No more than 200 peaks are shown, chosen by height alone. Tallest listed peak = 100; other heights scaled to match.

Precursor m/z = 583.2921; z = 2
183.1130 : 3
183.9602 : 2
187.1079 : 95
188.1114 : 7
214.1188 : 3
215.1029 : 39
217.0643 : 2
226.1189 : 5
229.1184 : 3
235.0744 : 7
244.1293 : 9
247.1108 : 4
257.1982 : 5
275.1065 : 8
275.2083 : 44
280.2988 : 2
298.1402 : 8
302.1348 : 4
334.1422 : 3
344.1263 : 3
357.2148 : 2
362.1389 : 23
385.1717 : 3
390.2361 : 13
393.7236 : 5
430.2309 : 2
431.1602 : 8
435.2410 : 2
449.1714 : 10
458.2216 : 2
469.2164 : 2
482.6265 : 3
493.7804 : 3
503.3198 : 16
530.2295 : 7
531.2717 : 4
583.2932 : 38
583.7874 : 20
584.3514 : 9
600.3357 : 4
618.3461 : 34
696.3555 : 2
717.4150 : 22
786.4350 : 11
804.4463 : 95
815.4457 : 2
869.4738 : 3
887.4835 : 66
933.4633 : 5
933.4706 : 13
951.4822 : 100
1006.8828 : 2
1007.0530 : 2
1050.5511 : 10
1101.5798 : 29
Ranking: {"DVM[Oxidation]SVDIDKK": "very high"}
Modified residues: oxidation on M3
Formula: C48H84N12O19S
Backbone bonds with an ion: 8 of 9
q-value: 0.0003
Termini: one end was not made by the enzyme
Order taken from the database: none
Explained peaks: 187.1079 is a2; 188.1114 is a2 iso1; 215.1029 is b2; 217.0643 is internal M[Oxidation]S-18; 229.1184 is internal DI; 235.0744 is internal M[Oxidation]S; 244.1293 is internal DK; 247.1108 is internal VM[Oxidation]; 257.1982 is y2-18; 275.2083 is y2; 298.1402 is b3-64; 302.1348 is internal SVD; 334.1422 is a3; 344.1263 is b3-18; 357.2148 is internal IDK; 362.1389 is b3; 385.1717 is b4-64; 390.2361 is y3; 393.7236 is y7-18^2; 431.1602 is b4-18; 449.1714 is b4; 503.3198 is y4; 530.2295 is b5-18; 583.2932 is precursor^2; 600.3357 is y5-18; 618.3461 is y5; 717.4150 is y6; 786.4350 is y7-18; 804.4463 is y7; 887.4835 is y8-64; 933.4706 is y8-18; 951.4822 is y8; 1050.5511 is y9

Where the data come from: Species: Saccharomyces cerevisiae. Recorded for this sample: material: affinity pull-down eluate. The protease here was trypsin. Spectra were acquired on Orbitrap Fusion Lumos. Peaks come from MaxQuant's processed lists, in which most multiply charged fragments are given as 1+.